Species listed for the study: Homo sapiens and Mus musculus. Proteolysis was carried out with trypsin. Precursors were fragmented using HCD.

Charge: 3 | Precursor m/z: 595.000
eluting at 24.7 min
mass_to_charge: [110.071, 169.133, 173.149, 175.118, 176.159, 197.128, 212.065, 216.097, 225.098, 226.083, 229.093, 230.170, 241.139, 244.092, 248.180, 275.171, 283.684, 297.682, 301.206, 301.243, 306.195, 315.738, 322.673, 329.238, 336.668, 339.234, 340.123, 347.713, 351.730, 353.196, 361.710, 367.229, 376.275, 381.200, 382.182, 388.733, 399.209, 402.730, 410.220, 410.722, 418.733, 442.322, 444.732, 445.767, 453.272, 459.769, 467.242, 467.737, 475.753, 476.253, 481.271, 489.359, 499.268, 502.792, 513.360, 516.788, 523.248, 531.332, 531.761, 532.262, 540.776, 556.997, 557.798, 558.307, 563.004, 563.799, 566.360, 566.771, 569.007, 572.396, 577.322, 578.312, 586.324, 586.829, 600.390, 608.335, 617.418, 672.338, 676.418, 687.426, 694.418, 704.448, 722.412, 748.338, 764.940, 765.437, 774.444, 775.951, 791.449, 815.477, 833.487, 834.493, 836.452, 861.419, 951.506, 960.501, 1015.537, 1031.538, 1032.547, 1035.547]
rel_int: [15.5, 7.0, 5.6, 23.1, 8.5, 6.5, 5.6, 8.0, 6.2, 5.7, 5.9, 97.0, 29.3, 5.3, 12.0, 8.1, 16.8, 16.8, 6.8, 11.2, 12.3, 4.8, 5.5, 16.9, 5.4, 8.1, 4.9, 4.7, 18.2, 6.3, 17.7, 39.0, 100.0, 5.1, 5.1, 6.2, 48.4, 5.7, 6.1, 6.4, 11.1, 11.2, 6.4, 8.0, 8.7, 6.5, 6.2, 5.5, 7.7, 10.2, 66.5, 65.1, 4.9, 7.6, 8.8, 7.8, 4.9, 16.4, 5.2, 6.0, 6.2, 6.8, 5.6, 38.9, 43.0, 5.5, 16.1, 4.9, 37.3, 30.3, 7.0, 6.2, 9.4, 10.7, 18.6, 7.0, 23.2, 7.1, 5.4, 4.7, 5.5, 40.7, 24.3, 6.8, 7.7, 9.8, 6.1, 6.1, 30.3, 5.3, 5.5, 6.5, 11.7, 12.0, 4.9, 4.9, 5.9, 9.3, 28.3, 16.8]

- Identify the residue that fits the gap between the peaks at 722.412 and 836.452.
  The step is 114.040; asparagine (N) has residue mass 114.043 and matches it.

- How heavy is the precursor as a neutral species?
  (m/z − 1.00728) × 3 = 1781.978 Da.

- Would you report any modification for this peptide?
  Yes. To report: a TMT 6/10/11-plex tag on the N-terminus and a TMT 6/10/11-plex tag on K11.

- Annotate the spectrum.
  376.275 is y1+; 230.170 is intact tag; 481.271 is b2+; 489.359 is y2+; 704.448 is y4+; 367.229 is b1+; 241.139 is b2++; 722.412 is b4+; 617.418 is y3+; 600.390 is y3-NH3+; 361.710 is b4++; 297.682 is b3++; 566.360 is a3+; 110.071 is imm H; 836.452 is b5+; 418.733 is b5++; 453.272 is a2+; 339.234 is a1+; 475.753 is b6++; 410.722 is b5-NH3++ M+1; 353.196 is b4-NH3++; 467.242 is b6-NH3++; 410.220 is b5-NH3++; 532.262 is b7-NH3++ M+1; 694.418 is a4+; 833.487 is y5+; 815.477 is y5-H2O+; 531.761 is b7-NH3++; 687.426 is y4-NH3+

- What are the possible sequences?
  (+229.16)-HNLQNNESQLK(+229.16) - 99%